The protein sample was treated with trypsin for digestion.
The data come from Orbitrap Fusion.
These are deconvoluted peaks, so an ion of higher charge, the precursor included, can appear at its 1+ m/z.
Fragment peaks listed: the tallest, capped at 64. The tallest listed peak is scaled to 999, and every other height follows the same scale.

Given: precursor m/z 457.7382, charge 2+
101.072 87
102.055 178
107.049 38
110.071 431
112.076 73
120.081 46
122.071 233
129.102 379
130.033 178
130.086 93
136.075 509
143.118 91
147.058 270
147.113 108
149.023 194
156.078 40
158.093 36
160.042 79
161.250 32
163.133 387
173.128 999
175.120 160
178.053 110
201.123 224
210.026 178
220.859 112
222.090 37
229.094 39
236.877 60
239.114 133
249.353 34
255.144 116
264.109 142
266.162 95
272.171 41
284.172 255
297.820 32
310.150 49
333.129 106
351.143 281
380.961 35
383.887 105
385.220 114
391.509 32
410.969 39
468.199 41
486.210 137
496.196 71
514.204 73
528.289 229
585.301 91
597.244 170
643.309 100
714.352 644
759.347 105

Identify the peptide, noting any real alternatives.
TVADAANPR
Reliability: almost certain

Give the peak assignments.
158.093 -> y1-17, 173.128 -> a2, 175.120 -> y1, 201.123 -> b2, 255.144 -> y2-17, 272.171 -> y2, 528.289 -> y5, 643.309 -> b7, 714.352 -> y7